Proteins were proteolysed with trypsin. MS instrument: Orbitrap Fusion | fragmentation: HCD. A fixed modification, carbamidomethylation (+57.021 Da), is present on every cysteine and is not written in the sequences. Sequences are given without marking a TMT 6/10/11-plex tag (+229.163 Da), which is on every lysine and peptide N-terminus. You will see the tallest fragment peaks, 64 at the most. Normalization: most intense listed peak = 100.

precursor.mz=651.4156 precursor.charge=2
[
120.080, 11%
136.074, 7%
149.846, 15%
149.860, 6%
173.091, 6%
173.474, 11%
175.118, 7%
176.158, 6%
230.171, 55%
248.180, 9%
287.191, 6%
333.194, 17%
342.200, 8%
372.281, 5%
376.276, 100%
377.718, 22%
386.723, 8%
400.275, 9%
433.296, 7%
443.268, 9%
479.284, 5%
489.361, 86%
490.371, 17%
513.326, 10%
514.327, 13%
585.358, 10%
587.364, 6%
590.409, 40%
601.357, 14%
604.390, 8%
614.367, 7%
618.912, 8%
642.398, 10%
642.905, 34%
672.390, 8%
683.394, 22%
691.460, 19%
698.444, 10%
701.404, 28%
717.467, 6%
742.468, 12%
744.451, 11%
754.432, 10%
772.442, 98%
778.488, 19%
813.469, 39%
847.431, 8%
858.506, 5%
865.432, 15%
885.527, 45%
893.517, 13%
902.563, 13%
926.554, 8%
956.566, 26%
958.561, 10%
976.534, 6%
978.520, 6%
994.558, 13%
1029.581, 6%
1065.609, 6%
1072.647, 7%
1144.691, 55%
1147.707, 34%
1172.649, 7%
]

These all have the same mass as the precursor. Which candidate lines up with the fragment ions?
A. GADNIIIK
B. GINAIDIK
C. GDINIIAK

GINAIDIK, candidate B. Matched ions (b and y): 5 for A, 12 for B and 3 for C.

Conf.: confident, 99%
Fragment assignments:
y1: 376.276
y2: 489.361
intact tag: 230.171
y6-NH3: 885.527
b6: 813.469
precursor-NH3++: 642.905
b3: 514.327
y6: 902.563
b5: 698.444
precursor-H2O++: 642.398
b4: 585.358
b2: 400.275
y6-NH3++: 443.268
y3: 604.390
b7: 926.554
int(IDI): 342.200
y4: 717.467
b1: 287.191
y3-NH3: 587.364
a2: 372.281